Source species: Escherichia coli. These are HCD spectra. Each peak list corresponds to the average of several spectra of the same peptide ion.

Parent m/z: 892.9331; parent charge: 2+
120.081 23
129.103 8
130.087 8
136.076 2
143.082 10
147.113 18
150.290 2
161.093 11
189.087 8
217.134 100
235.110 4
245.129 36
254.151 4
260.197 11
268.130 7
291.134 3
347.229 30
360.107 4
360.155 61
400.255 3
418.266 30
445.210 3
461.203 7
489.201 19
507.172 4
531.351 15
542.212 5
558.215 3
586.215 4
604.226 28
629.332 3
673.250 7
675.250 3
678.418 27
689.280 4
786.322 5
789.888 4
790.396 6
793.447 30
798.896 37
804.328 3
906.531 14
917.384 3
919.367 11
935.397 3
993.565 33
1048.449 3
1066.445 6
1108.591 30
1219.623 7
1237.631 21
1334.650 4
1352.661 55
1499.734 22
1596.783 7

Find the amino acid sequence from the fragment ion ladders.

Taking the precursor at m/z 892.9331 with its charge of 2+, we get a neutral mass of 1783.852 Da.

In the y series, reading runs from the C-terminus and begins at water plus a proton (19.018):
y1 147.113: +128.095 = K
y2 260.197: +113.084 = L/I
y3 347.229: +87.032 = S
y4 418.266: +71.037 = A
y5 531.351: +113.085 = L/I
y6 678.418: +147.067 = F
y7 793.447: +115.029 = D
y8 906.531: +113.084 = L/I
y9 993.565: +87.034 = S
y10 1108.591: +115.026 = D
y11 1237.631: +129.040 = E
y12 1352.661: +115.030 = D
y13 1499.734: +147.073 = F
y14 1596.783: +97.049 = P
Difference between MH+ and the last y ion: 188.08 = a gap (could be G + M, or S + T, in either order)

These steps get as far as {188.08}PFDEDSLDFLASLK, leaving the gaps open. L stands for leucine or isoleucine, which have the same mass.

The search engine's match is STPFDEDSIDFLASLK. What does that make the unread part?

The gap of 188.08 is ST, calculated 188.080.
The peptide's calculated mass is 1783.852 Da.

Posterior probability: 0.99
Assigned peaks: 120.081 = F immonium | 129.103 = y1-H2O | 130.087 = y1-NH3 | 147.113 = y1 | 161.093 = a2 | 189.087 = b2 | 217.134 = int PF-CO | 245.129 = int PF | 260.197 = y2 | 268.130 = b3-H2O | 347.229 = y3 | 360.107 = int DED | 360.155 = int PFD | 400.255 = y4-H2O | 418.266 = y4 | 461.203 = int TPFD | 489.201 = int PFDE | 507.172 = int FDED | 531.351 = y5 | 604.226 = int PFDED | 678.418 = y6 | 789.888 = y14-H2O²⁺ | 790.396 = y14-H2O²⁺ 13C | 793.447 = y7 | 798.896 = y14²⁺ | 906.531 = y8 | 993.565 = y9 | 1108.591 = y10 | 1219.623 = y11-H2O | 1237.631 = y11 | 1334.650 = y12-H2O | 1352.661 = y12 | 1499.734 = y13 | 1596.783 = y14